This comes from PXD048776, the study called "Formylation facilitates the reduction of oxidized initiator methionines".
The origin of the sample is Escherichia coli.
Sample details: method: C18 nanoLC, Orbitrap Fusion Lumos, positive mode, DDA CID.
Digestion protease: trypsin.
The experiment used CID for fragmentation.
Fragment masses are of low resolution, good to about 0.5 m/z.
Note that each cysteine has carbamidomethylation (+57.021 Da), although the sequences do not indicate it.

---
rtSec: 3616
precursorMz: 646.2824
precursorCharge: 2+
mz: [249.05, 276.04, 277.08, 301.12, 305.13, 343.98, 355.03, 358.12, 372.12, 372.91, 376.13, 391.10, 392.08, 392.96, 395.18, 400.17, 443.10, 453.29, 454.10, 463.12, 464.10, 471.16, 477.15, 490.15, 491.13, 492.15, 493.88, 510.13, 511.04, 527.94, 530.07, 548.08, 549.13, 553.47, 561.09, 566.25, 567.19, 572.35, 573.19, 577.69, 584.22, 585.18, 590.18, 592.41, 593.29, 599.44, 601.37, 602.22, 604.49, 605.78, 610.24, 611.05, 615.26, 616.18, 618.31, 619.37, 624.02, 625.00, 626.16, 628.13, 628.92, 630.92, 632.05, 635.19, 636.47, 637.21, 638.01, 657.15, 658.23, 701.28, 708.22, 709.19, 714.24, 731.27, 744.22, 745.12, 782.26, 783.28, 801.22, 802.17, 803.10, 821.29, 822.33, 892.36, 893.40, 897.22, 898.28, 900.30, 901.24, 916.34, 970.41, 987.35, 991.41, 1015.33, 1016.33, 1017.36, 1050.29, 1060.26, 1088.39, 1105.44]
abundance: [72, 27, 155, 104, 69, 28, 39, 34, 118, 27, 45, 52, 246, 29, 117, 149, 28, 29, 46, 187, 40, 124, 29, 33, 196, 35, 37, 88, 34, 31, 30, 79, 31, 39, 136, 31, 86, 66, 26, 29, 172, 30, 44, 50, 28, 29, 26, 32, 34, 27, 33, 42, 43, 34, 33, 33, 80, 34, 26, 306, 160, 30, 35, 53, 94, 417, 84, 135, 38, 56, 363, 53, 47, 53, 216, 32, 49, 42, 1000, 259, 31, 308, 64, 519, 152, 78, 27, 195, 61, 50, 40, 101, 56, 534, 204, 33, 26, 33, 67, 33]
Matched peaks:
y3 395.18
y4 510.13
y5 657.15
y6 744.22
y7 801.22
y8 900.30
y9 1015.33
b2 277.08
b3 392.08
b4 491.13
b5 548.08
b6 635.19
b7 782.26
b8 897.22
b9 1060.26
b5-H2O 530.07
a2 249.05
a4 463.12
parent-H2O²⁺ 637.21
b3 isotope 392.96
y4 isotope 511.04
b5 isotope 549.13
y5 isotope 658.23
y6 isotope 745.12
y7 isotope 802.17
b8 isotope 898.28
y8 isotope 901.24
y9 isotope 1016.33
Peptide candidates:
#1 FQ[+0.9840]DVGSFDYGR 95%
Explained intensity: 47%
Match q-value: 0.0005
Protein: Outer membrane porin C (ompC, Q8XE41)
Location: 103-113
Observed mass: 1290.550 Da
Residues the ladder does not order: F1-Q2, G10-R11